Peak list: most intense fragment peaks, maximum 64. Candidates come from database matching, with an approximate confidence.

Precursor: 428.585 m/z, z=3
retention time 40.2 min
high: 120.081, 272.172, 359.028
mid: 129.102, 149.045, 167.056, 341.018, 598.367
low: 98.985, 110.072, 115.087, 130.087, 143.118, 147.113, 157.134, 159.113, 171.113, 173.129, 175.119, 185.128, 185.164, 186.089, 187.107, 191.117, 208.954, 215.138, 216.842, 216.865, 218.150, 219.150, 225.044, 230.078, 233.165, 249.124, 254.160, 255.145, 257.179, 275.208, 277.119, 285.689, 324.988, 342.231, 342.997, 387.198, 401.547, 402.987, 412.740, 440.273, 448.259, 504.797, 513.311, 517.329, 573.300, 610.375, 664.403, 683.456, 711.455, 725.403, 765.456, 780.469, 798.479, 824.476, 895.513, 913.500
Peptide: VARTIGISVDPR - high, 99%
Bond coverage: 7 of 11; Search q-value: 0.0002; From protein: Large ribosomal subunit protein eL13 (Rpl13, P47963); Position in protein: 90-101; Organism: Mus musculus; Order not fixed by the main ion series: V1-A2, R3-G6
Peak identities:
143.118,a2
171.113,b2
175.119,y1
254.160,y2-H2O
255.145,y2-NH3
272.172,y2
387.198,y3
440.273,b9-H2O++
573.300,y5
598.367,b6
683.456,a7
711.455,b7
725.403,y7-H2O
780.469,b8-H2O
798.479,b8

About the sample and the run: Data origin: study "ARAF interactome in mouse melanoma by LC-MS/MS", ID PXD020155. The sample analysed here came from Mus musculus. Recorded for this sample: strain: NRAS-mutated mouse melanoma cells; material: cultured melanoma cells; medium: HAM F-12 with 10% fetal bovine serum; extract: anti-ARAF immunoprecipitation, on-bead tryptic digest. The peptides result from digestion with trypsin. How were the spectra acquired? On Q Exactive HF-X, using HCD.